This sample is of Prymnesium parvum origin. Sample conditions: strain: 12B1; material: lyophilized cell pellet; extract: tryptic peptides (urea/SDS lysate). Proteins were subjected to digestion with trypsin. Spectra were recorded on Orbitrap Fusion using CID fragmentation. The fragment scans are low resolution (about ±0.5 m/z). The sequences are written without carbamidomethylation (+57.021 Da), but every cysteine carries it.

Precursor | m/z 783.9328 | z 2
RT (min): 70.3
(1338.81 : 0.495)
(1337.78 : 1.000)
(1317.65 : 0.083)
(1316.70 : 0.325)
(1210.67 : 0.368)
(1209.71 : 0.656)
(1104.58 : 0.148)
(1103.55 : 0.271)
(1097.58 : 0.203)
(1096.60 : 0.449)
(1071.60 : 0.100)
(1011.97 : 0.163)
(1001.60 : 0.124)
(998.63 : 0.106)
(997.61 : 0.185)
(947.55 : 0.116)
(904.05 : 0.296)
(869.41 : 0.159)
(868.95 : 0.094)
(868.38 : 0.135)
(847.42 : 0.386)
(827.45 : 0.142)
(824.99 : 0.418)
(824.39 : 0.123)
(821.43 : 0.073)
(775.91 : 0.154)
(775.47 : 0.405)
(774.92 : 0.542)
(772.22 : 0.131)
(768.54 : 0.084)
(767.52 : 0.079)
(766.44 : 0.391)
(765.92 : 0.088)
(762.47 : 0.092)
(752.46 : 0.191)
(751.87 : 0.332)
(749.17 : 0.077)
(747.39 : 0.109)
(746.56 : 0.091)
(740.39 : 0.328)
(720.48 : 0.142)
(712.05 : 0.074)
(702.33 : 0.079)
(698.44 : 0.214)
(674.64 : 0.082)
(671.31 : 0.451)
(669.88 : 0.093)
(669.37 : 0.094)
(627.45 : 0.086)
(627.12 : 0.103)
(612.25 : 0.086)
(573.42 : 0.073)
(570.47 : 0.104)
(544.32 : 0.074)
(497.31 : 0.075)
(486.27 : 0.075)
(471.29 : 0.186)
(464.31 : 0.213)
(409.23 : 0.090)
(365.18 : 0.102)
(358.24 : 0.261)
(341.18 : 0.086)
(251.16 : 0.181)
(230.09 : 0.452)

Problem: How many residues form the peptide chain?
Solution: 14 amino acid residues.

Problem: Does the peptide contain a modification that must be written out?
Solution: Negative.

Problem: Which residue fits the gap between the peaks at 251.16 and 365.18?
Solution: They sit 114.02 apart, and that matches asparagine (N) (residue mass 114.04).

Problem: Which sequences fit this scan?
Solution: LHNVYLEGAVLKPN
Certainty: 99%

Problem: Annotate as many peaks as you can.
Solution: 230.09 = y2 | 251.16 = b2 | 341.18 = y3-17 | 358.24 = y3 | 365.18 = b3 | 464.31 = b4 | 471.29 = y4 | 570.47 = y5 | 627.45 = b5 | 669.37 = b12^2+ | 698.44 = y7 | 740.39 = b6 | 774.92 = precursor-18^2+ | 827.45 = y8 | 869.41 = b7 | 997.61 = b9 | 998.63 = b9 iso1 | 1096.60 = b10 | 1097.58 = b10 iso1 | 1103.55 = y10 | 1104.58 = y10 iso1 | 1209.71 = b11 | 1210.67 = b11 iso1 | 1316.70 = y12 | 1317.65 = y12 iso1 | 1337.78 = b12 | 1338.81 = b12 iso1

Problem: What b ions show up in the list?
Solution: b2, b3, b4, b5, b6, b7, b9, b10, b11 and b12.

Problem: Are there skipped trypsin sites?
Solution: Missed sites: 0.

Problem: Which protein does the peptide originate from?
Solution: fructose-bisphosphate aldolase (AB1Y20_017193, A0AB34IAX9), residues 234 to 247.

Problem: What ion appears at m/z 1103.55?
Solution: For m/z 1103.55, the assignment is y10: the last 10 residues (YLEGAVLKPN), charge 1+.